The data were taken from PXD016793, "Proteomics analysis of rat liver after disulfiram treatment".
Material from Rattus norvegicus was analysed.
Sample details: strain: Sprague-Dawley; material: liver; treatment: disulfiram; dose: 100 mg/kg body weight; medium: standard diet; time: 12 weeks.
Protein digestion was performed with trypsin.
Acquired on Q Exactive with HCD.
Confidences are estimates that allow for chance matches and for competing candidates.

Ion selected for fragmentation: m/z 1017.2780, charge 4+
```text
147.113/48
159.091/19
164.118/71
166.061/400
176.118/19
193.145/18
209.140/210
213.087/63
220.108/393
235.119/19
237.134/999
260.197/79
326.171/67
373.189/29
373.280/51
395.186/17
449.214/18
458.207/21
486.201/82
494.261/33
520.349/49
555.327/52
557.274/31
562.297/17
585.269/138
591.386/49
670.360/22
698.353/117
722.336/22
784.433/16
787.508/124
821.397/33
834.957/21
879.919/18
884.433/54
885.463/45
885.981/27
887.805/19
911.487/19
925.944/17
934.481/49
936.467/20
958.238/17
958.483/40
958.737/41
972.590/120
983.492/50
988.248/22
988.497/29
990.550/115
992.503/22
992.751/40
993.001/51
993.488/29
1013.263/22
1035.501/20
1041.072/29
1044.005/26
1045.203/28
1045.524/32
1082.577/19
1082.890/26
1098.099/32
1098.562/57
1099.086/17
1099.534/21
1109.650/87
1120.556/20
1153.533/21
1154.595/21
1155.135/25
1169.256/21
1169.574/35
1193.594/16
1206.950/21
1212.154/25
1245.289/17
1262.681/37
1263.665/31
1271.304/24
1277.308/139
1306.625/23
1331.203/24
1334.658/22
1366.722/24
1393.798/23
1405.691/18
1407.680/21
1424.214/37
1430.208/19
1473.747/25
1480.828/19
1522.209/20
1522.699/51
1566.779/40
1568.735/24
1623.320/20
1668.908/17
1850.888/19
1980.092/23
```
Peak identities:
147.11	y1 +K
260.20	y2 +L
373.28	y3 +L
520.35	y4 +F
591.39	y5 +A
787.51	y7 +PV
972.59	y9 +GQ
1109.65	y10 +H
555.33	y10^2
1393.80	y13 +GNL
1480.83	y14 +S
784.43	y15^2 +S
1668.91	y16 +T
834.96	y16^2
1980.09	y19 +PLT
990.55	y19^2
1041.07	y20^2 +T
1098.10	y21^2 +N
1212.15	y23^2 +DI
1262.68	y24^2 +T
1331.20	y25^2 +H
887.81	y25^3
1366.72	y26^2 +A
911.49	y26^3
1082.58	y30^3
992.50	y36^4
237.13	b2 +VH
449.21	b4 +PD
562.30	b5 +L
722.34	b6 +C[Carbamidomethyl]
821.40	b7 +V
934.48	b8 +I
1120.56	b9 +W
1334.66	b11 +VD
1405.69	b12 +A
879.92	b15^2 +HTD
936.47	b16^2 +I
993.49	b17^2 +N
1044.01	b18^2 +T
1035.50	b18-NH3^2
209.14	a2
213.09	internal PD
235.12	internal HP
326.17	internal PDL
373.19	internal LC[Carbamidomethyl]V
486.20	internal PDLC[Carbamidomethyl]
585.27	internal PDLC[Carbamidomethyl]V
698.35	internal PDLC[Carbamidomethyl]VI
159.09	immonium W
992.75	y36^4 13C
993.00	y36^4 13C2
Interpretation: VHPDLC[Carbamidomethyl]VIWVDAHTDINTPLTTSSGNLHGQPVAFLLK
Confidence: 99%
Modified residues: carbamidomethylation on C6 | Elemental formula: C183H285N49O54S | Theoretical neutral mass: 4065.0782 Da | Explained intensity: 59% | From protein: Arginase-1 (Arg1, P07824) | Protein positions: 114-150 | Taxon: Rattus norvegicus | Observed mass: 4065.083 Da | Stretches of unproven order: P3-D4, V10-D11, P19-T21, G25-L27, G29-Q30, P31-V32